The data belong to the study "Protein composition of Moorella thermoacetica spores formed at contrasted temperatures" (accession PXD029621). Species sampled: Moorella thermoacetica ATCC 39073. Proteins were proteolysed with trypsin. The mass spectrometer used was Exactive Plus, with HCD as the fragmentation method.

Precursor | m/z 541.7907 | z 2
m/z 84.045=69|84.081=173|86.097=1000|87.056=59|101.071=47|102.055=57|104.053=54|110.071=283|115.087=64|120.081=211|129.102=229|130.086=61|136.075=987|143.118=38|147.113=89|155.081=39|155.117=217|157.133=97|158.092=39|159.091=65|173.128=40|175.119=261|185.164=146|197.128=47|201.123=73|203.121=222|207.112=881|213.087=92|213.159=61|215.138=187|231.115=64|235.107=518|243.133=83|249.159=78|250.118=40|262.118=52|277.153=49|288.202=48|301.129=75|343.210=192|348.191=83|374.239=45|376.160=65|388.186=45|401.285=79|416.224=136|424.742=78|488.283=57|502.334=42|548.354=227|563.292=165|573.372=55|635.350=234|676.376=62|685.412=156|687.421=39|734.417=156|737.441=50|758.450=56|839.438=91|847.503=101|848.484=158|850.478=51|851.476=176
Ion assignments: 175.119 is y1+ +R, 288.202 is y2+ +L, 401.285 is y3+ +L, 548.354 is y4+ +F, 685.412 is y5+ +H, 343.210 is y5++, 424.742 is y6++ +Y, 235.107 is b2+ +SF, 158.092 is y1-NH3+, 416.224 is y6-NH3++, 207.112 is a2+, 301.129 is internal YH, 86.097 is imm L/I, 110.071 is imm H, 120.081 is imm F, 136.075 is imm Y
Best match: SFYHFLLR
Estimated confidence: 99%
Chemical formula: C54H75N13O11 | Monoisotopic mass: 1081.5709 Da | Precursor mass error: -3.7 ppm | Matched intensity: 54% | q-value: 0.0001